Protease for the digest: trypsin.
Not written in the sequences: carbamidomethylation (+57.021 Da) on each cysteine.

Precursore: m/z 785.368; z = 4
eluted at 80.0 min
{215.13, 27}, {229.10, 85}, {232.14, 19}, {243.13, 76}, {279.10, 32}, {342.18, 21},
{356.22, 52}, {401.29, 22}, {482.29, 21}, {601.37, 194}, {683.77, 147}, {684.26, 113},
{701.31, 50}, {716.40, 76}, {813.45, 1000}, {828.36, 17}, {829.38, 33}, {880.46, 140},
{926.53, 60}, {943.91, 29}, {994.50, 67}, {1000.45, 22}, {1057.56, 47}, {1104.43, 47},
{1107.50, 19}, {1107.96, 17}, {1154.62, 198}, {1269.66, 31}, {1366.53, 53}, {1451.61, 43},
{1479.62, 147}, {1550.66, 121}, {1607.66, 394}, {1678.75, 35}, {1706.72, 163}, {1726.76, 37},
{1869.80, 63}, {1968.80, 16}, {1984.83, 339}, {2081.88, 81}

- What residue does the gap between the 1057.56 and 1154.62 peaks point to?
  The peaks are 97.06 apart, matching proline (P) with residue mass 97.05.

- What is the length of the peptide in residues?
  Peptide length = 26 residues.

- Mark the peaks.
  401.29 = y3; 601.37 = y5; 716.40 = y6; 813.45 = y7; 926.53 = y8; 1057.56 = y9; 1154.62 = y10; 1269.66 = y11; 701.31 = b5; 829.38 = b6; 1104.43 = b8; 1366.53 = b10; 683.77 = b10^2; 1479.62 = b11; 1550.66 = b12; 1607.66 = b13; 1706.72 = b14; 1869.80 = b15; 1984.83 = b16; 2081.88 = b17; 1451.61 = a11; 1678.75 = a14; 229.10 = PM internal; 243.13 = EI internal; 279.10 = YD internal; 342.18 = PMI internal; 356.22 = EIL internal

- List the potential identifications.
  1) MREFHQCDFDIAGVYDPMIPDAEILR: 99%

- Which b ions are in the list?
  b5, b6, b8, b10, b11, b12, b13, b14, b15, b16 and b17.

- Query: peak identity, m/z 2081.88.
  Peak at m/z 2081.88, assigned b17: the first 17 residues (MREFHQCDFDIAGVYDP), charge 1+.

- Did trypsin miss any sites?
  Cleavage did not occur after R2; the total is 1.